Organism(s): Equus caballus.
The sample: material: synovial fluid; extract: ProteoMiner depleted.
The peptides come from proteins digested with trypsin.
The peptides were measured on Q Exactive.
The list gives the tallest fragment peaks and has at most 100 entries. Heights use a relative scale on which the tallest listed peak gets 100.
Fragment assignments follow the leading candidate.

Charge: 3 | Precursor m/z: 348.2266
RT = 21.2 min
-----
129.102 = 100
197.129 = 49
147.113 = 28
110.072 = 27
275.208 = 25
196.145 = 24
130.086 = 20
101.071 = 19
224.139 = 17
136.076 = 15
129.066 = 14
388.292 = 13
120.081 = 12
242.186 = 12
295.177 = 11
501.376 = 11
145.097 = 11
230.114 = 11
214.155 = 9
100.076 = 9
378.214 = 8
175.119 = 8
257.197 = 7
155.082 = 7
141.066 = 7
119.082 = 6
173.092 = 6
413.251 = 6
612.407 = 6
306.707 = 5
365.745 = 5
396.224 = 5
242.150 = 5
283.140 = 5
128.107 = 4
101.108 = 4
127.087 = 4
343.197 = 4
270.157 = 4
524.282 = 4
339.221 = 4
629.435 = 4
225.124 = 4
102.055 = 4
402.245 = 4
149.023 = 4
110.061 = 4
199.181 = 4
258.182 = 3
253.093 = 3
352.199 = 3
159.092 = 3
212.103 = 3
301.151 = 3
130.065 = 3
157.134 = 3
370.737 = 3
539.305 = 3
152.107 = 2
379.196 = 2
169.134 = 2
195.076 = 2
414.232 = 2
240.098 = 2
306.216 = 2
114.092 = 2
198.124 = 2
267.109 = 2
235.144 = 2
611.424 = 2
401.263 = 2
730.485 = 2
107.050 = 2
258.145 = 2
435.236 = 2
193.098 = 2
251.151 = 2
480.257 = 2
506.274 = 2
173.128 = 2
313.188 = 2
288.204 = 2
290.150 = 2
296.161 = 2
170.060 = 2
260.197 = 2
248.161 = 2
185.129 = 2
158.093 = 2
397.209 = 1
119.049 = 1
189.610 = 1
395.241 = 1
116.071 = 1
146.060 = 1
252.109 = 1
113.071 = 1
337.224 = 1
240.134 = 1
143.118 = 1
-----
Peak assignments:
* 147.11 = y1
* 275.21 = y2
* 388.29 = y3
* 501.38 = y4
* 629.44 = y5
* 730.49 = y6
* 365.75 = y6^2+
* 401.26 = y7^2+
* 242.15 = b2
* 313.19 = b3
* 414.23 = b4
* 129.10 = y1-H2O
* 130.09 = y1-NH3
* 257.20 = y2-H2O
* 258.18 = y2-NH3
* 612.41 = y5-NH3
* 306.71 = y5-NH3^2+
* 224.14 = b2-H2O
* 225.12 = b2-NH3
* 295.18 = b3-H2O
* 296.16 = b3-NH3
* 396.22 = b4-H2O
* 397.21 = b4-NH3
* 524.28 = b5-H2O
* 101.07 = a1
* 214.16 = a2
* 283.14 = int(ATQ-H2O)
* 301.15 = int(ATQ)
* 343.20 = int(TQI)
* 101.11 = immonium K
Likeliest peptide: QLATQIIKK
Match confidence: confident
Modifications: none | Calculated mass: 1041.6546 Da | Precursor mass error: +3.2 ppm | Bond coverage: 7 of 8 | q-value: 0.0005 | From protein: Inter-alpha-trypsin inhibitor heavy chain H1 (ITIH1, A0A9L0S1S1) | Position in protein: 214-222 | Species: Equus caballus | Precursor neutral mass: 1041.658 Da